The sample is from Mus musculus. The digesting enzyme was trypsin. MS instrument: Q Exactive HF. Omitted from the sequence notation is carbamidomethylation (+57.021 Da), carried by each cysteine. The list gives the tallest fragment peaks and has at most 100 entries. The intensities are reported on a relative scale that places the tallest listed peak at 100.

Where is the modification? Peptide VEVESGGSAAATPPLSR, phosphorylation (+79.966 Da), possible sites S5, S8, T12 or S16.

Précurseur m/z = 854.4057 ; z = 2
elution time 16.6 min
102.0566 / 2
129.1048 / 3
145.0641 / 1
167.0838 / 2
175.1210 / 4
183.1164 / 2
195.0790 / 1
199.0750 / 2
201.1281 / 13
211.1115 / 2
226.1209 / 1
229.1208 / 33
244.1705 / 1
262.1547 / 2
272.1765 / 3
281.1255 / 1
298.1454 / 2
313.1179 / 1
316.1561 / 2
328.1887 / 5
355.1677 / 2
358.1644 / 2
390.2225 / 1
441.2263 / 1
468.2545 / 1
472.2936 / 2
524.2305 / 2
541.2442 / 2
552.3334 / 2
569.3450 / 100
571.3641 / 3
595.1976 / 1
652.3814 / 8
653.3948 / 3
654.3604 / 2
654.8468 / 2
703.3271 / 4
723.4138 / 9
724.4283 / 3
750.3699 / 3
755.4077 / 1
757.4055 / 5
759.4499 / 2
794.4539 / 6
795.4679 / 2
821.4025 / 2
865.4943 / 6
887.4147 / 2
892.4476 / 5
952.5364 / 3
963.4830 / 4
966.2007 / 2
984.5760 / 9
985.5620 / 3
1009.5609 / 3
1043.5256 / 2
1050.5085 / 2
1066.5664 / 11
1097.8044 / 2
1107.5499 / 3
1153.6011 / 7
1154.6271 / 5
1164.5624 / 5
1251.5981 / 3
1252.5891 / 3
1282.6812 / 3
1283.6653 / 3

The ions y6 at 750.3699, y8 at 892.4476 and y9 at 963.4830 fit T12 and not S8. It is T12, and not S16, that fits y2 at 262.1547, y4 at 472.2936 and y5 at 569.3450. The modification must be on T12, not on S5, to fit y8 at 892.4476, y9 at 963.4830 and y12 at 1164.5624. The site is T12, and the peptide is written VEVESGGSAAAT(ph)PPLSR.

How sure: 99%
Peaks accounted for:
- y5, 569.3450
- b2, 229.1208
- a2, 201.1281
- y12-H3PO4, 1066.5664
- y7-H3PO4, 723.4138
- y6-H3PO4, 652.3814
- y13-H3PO4, 1153.6011
- y8-H3PO4, 794.4539
- y9-H3PO4, 865.4943
- b3, 328.1887
- y8, 892.4476
- y12, 1164.5624
- y9, 963.4830
- y1, 175.1210
- y13, 1251.5981
- y6, 750.3699
- y11, 1107.5499
- y10-H3PO4, 952.5364
- y11-H3PO4, 1009.5609
- y4, 472.2936
- int VES, 316.1561
- y7, 821.4025
- int EVE, 358.1644
- y2, 262.1547
- int VES-H2O, 298.1454
- y10, 1050.5085
- b2-H2O, 211.1115
- imm. E, 102.0566
- b10, 887.4147
- int SG, 145.0641